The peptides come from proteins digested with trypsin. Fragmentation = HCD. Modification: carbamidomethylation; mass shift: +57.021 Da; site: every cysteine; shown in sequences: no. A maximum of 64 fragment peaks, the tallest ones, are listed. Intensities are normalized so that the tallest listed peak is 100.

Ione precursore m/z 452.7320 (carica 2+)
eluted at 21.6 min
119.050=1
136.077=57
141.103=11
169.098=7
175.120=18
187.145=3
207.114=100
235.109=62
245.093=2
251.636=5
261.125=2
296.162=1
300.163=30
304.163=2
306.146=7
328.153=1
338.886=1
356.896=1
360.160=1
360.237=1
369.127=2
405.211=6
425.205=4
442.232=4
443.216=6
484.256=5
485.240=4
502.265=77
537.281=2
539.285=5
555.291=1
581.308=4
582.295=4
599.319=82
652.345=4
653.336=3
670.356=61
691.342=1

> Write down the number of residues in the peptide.
Residue count: 8.

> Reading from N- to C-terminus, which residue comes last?
That is arginine (R).

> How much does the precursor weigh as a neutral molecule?
Result 903.449 Da; calc: (m/z − 1.00728) × 2.

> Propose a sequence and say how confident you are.
AYAPPTER, probability 99%

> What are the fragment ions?
ion	m/z
immonium Y	136.08
AP-CO internal	141.10
AP internal	169.10
y(1)	175.12
a(2)	207.11
b(2)	235.11
y(4)²⁺	251.64
PPT internal	296.16
y(5)²⁺	300.16
y(2)	304.16
b(3)	306.15
PTE internal	328.15
y(3)	405.21
PPTE internal	425.21
y(4)-H2O	484.26
y(4)-NH3	485.24
y(4)	502.27
y(5)-H2O	581.31
y(5)-NH3	582.30
y(5)	599.32
y(6)-H2O	652.35
y(6)-NH3	653.34
y(6)	670.36

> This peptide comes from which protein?
ATP synthase mitochondrial F1 complex assembly factor 2 (ATPAF2, Q8N5M1), residues 39 to 46.

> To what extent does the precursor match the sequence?
The error is +4.9 ppm relative to the theoretical m/z of 452.7298.